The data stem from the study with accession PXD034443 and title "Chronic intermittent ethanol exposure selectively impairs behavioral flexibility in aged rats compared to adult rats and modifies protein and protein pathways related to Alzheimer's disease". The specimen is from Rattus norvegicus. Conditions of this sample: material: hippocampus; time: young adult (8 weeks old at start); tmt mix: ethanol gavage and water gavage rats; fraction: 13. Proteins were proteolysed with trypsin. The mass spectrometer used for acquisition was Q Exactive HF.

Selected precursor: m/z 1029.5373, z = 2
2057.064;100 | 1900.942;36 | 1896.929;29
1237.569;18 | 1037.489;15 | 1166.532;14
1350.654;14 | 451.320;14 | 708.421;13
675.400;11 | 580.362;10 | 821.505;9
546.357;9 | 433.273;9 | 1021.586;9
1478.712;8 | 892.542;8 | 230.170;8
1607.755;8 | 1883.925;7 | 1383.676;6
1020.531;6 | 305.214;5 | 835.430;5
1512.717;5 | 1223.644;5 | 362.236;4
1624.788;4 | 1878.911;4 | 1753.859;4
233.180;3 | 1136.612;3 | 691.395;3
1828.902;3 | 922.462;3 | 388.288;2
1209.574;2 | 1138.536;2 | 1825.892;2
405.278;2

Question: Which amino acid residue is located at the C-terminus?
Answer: K (lysine).

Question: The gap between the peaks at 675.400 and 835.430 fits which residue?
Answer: The spacing of 160.030 matches cysteine (C) with carbamidomethylation, whose residue mass is 160.031.

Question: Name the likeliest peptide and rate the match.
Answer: [TMTpro]-GALEC[Carbamidomethyl]SDEALQEK[TMTpro] 0.99

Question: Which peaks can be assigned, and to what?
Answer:
305.214,intact tag
362.236,b1
405.278,a2
433.273,b2
451.320,y1
546.357,b3
580.362,y2
675.400,b4
691.395,y3-NH3
708.421,y3
821.505,y4
835.430,b5
892.542,y5
922.462,b6
1020.531,parent-H2O²⁺
1021.586,y6
1037.489,b7
1136.612,y7
1138.536,a8
1166.532,b8
1209.574,a9
1223.644,y8
1237.569,b9
1350.654,b10
1383.676,y9
1478.712,b11
1512.717,y10
1607.755,b12

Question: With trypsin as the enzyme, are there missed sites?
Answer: It has none.

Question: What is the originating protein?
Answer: T-complex 11 like 1 (Tcp11l1, A0A8I5ZPS2), residues 27 to 39.

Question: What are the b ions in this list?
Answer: b1, b2, b3, b4, b5, b6, b7, b8, b9, b10, b11 and b12.